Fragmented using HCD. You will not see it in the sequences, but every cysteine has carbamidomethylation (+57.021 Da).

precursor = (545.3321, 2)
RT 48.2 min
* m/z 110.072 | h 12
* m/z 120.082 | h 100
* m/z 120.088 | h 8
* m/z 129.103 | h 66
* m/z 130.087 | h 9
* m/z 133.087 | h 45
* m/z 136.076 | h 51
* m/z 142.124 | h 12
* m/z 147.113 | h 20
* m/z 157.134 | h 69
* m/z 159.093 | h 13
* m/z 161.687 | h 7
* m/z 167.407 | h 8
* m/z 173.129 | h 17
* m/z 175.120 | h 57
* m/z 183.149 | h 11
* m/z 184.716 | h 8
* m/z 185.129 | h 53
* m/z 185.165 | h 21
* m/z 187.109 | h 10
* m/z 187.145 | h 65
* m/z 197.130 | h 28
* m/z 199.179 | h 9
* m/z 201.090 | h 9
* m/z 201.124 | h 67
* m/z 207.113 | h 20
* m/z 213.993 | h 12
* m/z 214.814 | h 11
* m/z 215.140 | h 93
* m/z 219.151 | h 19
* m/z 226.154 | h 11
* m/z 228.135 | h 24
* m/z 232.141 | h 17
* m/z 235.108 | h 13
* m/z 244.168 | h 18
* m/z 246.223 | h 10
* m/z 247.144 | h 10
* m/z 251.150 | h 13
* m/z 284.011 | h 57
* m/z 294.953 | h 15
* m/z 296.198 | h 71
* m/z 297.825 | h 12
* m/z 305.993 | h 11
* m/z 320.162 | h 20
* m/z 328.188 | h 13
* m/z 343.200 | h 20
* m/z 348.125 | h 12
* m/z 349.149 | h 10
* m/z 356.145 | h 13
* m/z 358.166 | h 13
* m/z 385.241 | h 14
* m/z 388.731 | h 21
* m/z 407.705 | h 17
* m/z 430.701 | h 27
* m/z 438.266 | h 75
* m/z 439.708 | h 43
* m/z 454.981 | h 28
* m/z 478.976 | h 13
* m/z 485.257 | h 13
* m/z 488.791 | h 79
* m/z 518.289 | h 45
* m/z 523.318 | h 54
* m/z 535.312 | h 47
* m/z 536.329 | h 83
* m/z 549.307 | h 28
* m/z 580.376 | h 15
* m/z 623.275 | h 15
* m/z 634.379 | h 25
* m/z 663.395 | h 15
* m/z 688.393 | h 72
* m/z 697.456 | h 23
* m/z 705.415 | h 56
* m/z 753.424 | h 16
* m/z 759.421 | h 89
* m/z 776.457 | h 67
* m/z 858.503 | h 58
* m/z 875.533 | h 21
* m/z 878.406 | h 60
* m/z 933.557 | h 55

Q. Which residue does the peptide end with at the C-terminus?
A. R = arginine.

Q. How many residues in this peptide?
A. A total of 10 residues.

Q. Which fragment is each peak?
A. {"F immonium": 120.082, "TV-CO internal": 173.129, "y1": 175.120, "a2": 187.145, "b2-H2O": 197.130, "TV internal": 201.124, "b2": 215.140, "VF-CO internal": 219.151, "y2": 232.141, "VF internal": 247.144, "b3-H2O": 296.198, "TVAA internal": 343.200, "y7²⁺": 388.731, "y8²⁺": 438.266, "y9²⁺": 488.791, "y4-NH3": 518.289, "y4": 535.312, "prec-H2O²⁺": 536.329, "y5": 634.379, "y6-NH3": 688.393, "y6": 705.415, "y7": 776.457}

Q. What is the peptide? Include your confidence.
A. LTVAAVFRGR
Reliability: almost certain

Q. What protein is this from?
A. Tubulin beta-4A chain (TUBB4A, P04350), residues 311 to 320; number of other genes with the same peptide: 2.

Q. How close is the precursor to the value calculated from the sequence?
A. The m/z should be 545.3300 in theory, so the error is +3.8 ppm.